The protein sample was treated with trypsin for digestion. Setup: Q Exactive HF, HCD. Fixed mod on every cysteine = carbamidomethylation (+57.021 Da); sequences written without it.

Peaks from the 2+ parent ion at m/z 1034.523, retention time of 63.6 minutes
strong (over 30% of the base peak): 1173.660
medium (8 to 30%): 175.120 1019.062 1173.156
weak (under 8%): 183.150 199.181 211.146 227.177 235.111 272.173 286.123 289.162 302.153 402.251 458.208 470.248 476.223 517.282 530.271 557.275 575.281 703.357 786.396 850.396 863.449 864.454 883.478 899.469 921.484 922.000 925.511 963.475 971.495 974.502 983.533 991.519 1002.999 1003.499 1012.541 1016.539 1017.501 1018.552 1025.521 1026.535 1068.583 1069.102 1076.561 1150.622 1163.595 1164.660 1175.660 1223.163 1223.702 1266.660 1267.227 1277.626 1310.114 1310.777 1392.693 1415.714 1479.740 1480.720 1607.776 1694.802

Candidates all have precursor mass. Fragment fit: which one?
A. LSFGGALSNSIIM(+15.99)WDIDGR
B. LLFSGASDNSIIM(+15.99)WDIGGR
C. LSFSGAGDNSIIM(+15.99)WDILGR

Candidate B, LLFSGASDNSIIM(+15.99)WDIGGR. Count the b and y ions that match: 2 for A, 13 for B and 1 for C.

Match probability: 99%
Fragment ions: 175.120: y1, 289.162: y3, 402.251: y4, 517.282: y5, 703.357: y6, 850.396: y7, 963.475: y8, 1076.561: y9, 1163.595: y10, 1277.626: y11, 1392.693: y12, 1607.776: y15, 1694.802: y16, 227.177: b2, 786.396: y7-CH4SO, 530.271: y9-NH3²⁺, 199.181: a2, 1025.521: parent-H2O²⁺